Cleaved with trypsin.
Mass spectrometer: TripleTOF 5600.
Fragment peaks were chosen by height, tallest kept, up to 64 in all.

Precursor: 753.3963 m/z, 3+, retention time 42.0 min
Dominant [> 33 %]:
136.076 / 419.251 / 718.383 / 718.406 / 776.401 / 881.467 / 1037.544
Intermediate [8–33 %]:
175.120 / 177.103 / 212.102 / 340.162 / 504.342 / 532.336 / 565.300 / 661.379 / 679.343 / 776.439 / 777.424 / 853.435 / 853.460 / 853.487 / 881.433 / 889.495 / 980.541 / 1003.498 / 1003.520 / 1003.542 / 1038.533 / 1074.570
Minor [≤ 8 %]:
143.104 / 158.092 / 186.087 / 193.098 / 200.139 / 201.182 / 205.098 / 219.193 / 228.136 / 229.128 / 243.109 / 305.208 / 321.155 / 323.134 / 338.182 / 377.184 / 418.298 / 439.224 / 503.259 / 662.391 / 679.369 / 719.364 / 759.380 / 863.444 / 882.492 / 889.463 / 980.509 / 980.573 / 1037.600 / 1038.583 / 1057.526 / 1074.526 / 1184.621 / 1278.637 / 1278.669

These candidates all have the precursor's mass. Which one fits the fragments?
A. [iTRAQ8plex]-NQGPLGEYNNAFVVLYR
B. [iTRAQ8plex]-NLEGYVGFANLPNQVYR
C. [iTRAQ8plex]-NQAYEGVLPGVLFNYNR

Answer: B ([iTRAQ8plex]-NLEGYVGFANLPNQVYR). Matches among the b and y ions: 3 for A, 17 for B and 2 for C.

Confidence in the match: almost certain
Peaks accounted for: immonium Y at 136.076 | y1-17 at 158.092 | y1 at 175.120 | internal GF-28 at 177.103 | internal AN at 186.087 | internal NL-28 at 200.139 | internal GF at 205.098 | internal PN at 212.102 | internal NL at 228.136 | internal NQ at 243.109 | y2-17 at 321.155 | y2 at 338.182 | internal PNQ at 340.162 | internal GYVG at 377.184 | b1 at 419.251 | a2 at 504.342 | b2 at 532.336 | y4 at 565.300 | b3 at 661.379 | y5 at 679.343 | b4 at 718.406 | y6-17 at 759.380 | y6 at 776.401 | b5-18 at 863.444 | b5 at 881.467 | y7 at 889.495 | b6 at 980.541 | y8 at 1003.542 | b7 at 1037.544 | y9-17 at 1057.526 | y9 at 1074.570 | b8 at 1184.621 | y11 at 1278.669